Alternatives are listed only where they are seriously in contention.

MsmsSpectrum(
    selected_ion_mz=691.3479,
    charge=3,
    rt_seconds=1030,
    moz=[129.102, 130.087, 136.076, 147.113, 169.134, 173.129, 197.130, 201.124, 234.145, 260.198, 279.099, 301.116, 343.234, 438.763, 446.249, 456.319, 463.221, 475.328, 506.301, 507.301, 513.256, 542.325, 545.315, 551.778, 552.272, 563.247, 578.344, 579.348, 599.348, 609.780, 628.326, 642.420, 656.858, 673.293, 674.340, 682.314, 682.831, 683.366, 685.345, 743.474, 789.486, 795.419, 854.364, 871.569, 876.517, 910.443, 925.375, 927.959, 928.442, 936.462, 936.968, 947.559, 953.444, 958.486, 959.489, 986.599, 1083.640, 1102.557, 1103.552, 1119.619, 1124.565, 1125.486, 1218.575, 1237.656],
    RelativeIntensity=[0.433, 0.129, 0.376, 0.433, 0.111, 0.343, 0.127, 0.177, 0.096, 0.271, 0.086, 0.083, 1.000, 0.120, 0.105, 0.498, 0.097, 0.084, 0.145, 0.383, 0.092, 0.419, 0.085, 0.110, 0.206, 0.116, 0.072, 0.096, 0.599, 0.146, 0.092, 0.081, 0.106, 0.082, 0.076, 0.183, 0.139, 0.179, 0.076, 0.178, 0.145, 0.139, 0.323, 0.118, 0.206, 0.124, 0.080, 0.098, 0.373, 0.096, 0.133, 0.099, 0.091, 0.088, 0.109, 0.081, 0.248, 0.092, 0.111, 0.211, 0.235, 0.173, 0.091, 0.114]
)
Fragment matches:
129.102 → y1-H2O
130.087 → y1-NH3
147.113 → y1
173.129 → a2
201.124 → b2
234.145 → y2
438.763 → y8²⁺
475.328 → y4
563.247 → b11²⁺
685.345 → p-H2O³⁺
789.486 → y7
854.364 → b8
876.517 → y8
927.959 → y18-NH3²⁺
936.462 → y18²⁺
936.968 → y18²⁺ iso1
947.559 → y9
953.444 → b9
1119.619 → y11
1125.486 → b11
Putative peptide: SIEGHTDNVGDASSNLKLSK
Match probability: 90%
PTMs: none
Formula: C85H142N26O34
Share of listed intensity explained: 30%
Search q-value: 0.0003
Protein: OmpA/MotB domain protein (Celly_2225, F0RFS0)
Residues: 273-292
Organism: Cellulophaga lytica
Measured neutral mass: 2071.022 Da
Order not shown by the fragments: S1-I2, E3-N8, G10-D11, S14-L16, K17-L18

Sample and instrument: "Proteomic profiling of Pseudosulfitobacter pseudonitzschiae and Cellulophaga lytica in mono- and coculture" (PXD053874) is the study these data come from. Organisms in this study: Cellulophaga lytica and Pseudosulfitobacter pseudonitzschiae. Sample conditions: material: cells from agar colonies; medium: RMAR agar (1.2% agar). Proteins were proteolysed with trypsin. Tandem mass spectra were obtained on Orbitrap Exploris 480 by means of HCD fragmentation.